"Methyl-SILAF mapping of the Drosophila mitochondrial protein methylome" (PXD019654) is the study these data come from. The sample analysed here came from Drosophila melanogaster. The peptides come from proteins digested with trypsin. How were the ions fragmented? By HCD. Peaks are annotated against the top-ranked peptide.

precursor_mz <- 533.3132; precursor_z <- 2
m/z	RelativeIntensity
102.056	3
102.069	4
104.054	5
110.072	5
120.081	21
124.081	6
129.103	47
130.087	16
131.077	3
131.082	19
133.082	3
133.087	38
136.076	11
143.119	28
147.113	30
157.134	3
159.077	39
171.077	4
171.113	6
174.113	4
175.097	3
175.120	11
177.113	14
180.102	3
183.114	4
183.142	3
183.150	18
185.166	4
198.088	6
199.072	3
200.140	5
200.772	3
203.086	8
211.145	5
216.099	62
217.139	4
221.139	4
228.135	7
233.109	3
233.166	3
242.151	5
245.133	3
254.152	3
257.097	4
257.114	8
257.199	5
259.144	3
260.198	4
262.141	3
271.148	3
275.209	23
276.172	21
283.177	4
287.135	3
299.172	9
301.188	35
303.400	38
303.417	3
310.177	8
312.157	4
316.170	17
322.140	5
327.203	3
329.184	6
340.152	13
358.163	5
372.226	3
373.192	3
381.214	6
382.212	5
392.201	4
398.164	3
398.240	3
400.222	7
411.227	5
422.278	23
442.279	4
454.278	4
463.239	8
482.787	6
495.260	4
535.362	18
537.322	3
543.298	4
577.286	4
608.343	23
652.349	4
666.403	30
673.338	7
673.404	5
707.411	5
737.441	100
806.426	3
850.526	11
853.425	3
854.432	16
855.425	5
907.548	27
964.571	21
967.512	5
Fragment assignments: 737.441 = y6, 216.099 = b3, 129.103 = y1-H2O, 159.077 = b2, 301.188 = a4, 147.113 = y1, 666.403 = y5, 143.119 = int(GI-CO), 907.548 = y8, 275.209 = y2, 422.278 = y3, 276.172 = int(FK), 120.081 = immonium F, 964.571 = y9, 131.082 = a2, 535.362 = y4, 316.170 = int(IAM), 130.087 = y1-NH3, 850.526 = y7, 299.172 = int(GGIA), 203.086 = int(AM), 463.239 = int(AMLF), 228.135 = int(GGI), 400.222 = b5, 171.113 = int(GI), 198.088 = b3-H2O, 329.184 = b4, 482.787 = y9^2, 242.151 = int(GIA), 382.212 = b5-H2O, 104.054 = immonium M, 257.199 = y2-H2O, 454.278 = y8^2, 217.139 = int(ML-CO), 392.201 = int(MLF), 373.192 = int(GIAM), 372.226 = a5, 245.133 = int(ML)
Candidates, best first:
1) TGGIAMLFKK - 0.99
Modified residues: none | Chemical formula: C49H84N12O12S | Theoretical neutral mass: 1064.6052 Da | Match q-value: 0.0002 | Order not shown by the fragments: none